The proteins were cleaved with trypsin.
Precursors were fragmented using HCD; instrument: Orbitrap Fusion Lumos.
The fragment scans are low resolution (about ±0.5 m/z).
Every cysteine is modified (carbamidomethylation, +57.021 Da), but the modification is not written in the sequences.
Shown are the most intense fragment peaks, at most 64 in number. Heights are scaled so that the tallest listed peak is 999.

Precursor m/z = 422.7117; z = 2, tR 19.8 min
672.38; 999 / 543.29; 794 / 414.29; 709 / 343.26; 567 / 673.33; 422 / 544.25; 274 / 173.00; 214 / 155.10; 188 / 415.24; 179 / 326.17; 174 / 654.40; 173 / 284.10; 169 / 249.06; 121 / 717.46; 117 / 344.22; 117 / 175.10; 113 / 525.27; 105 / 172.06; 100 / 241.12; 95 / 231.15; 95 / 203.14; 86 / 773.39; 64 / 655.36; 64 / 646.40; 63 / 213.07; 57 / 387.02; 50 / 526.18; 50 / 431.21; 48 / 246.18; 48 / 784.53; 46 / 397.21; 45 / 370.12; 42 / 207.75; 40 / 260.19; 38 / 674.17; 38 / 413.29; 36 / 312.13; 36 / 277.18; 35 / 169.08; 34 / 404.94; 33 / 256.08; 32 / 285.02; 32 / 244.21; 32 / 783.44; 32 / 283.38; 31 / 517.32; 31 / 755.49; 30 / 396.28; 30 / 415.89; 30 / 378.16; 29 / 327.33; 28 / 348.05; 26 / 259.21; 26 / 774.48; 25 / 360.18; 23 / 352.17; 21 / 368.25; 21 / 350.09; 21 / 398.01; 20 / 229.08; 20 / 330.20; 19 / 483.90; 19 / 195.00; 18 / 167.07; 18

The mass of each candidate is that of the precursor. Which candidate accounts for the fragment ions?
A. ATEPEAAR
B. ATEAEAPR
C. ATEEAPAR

Selected: C, ATEEAPAR. For the b and y ions, the match counts are 7 for A, 7 for B and 11 for C.

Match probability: 99%
Peak labels:
- y6, 672.38
- y5, 543.29
- y4, 414.29
- y3, 343.26
- y6 isotope, 673.33
- y5 isotope, 544.25
- b2, 173.00
- b2-H2O, 155.10
- y4 isotope, 415.24
- y3-NH3, 326.17
- y6-H2O, 654.40
- b3-H2O, 284.10
- y1, 175.10
- y5-H2O, 525.27
- y7, 773.39
- b4, 431.21
- y2, 246.18
- y4-NH3, 397.21
- y4-H2O, 396.28
- y7 isotope, 774.48